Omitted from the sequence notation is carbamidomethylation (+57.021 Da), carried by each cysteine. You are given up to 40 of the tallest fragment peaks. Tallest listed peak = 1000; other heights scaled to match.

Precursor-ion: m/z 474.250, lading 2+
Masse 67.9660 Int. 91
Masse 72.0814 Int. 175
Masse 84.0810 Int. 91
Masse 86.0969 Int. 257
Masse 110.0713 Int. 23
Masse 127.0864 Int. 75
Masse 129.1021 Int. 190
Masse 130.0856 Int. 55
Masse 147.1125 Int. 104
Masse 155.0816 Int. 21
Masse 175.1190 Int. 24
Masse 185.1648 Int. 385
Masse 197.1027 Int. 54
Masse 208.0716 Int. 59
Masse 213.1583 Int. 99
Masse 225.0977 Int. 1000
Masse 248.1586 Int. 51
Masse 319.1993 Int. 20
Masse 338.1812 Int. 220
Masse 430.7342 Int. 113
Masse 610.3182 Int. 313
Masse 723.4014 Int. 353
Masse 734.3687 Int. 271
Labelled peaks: [(147.1125, "y1 +K"), (248.1586, "y2 +T"), (319.1993, "y3 +A"), (610.3182, "y6 +GYA"), (723.4014, "y7 +I"), (430.7342, "y8++ +H"), (225.0977, "b2 +SH"), (338.1812, "b3 +I"), (129.1021, "y1-H2O"), (130.0856, "y1-NH3"), (197.1027, "a2"), (84.0810, "imm K-NH3"), (86.0969, "imm L/I"), (110.0713, "imm H")]
Best hit: SHIGYAATK
Chance of being right: 0.99
Modifications: none
Theoretical neutral mass: 946.4872 Da
Measured neutral mass: 946.485 Da
Order taken from the database: G4-A6

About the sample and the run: Source species: Pseudomonas putida KT2440. Conditions of this sample: strain: PaW85 (KT2440 isogenic); material: whole cells; genotype: truA deletion; medium: M9 glucose + casamino acids; time: mid-log phase. Digest: trypsin. The instrument in this experiment was LTQ Orbitrap XL.